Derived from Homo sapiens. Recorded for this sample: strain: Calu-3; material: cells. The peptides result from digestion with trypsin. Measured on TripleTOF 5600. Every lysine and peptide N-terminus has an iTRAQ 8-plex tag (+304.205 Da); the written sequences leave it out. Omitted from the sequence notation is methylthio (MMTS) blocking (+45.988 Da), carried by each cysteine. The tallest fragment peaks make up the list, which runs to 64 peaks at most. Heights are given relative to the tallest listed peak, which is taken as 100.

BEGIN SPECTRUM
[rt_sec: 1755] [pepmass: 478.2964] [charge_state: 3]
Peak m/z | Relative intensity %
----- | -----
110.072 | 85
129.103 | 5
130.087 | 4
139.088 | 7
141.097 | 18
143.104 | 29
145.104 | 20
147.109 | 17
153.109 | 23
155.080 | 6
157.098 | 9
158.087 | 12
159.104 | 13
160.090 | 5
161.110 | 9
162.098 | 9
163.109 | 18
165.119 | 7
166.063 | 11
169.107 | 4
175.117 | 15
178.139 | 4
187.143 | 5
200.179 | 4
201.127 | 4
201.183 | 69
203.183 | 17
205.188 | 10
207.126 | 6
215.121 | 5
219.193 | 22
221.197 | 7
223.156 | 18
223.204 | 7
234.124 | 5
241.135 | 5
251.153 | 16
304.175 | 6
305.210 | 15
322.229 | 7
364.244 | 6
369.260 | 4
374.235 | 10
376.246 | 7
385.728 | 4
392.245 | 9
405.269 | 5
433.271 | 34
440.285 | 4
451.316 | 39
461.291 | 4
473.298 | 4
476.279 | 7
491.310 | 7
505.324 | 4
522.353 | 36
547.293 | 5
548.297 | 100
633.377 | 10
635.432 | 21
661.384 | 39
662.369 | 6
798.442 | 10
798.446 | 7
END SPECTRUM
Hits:
  QDIHLAK (secure)
Elemental formula: C50[13C]14H109N17[15N]2O17; Precursor mass error: +1.0 ppm; Protein: Protein sel-1 homolog 1 (SEL1L, Q9UBV2); Measured neutral mass: 1431.867 Da; Stretches of unproven order: none
Fragment matches:
110.072: H immonium
305.210: intact tag
405.269: a1+
433.271: b1+
451.316: y1+
505.324: y2-NH3+
522.353: y2+
548.297: b2+
633.377: a3+
635.432: y3+
661.384: b3+
798.442: b4+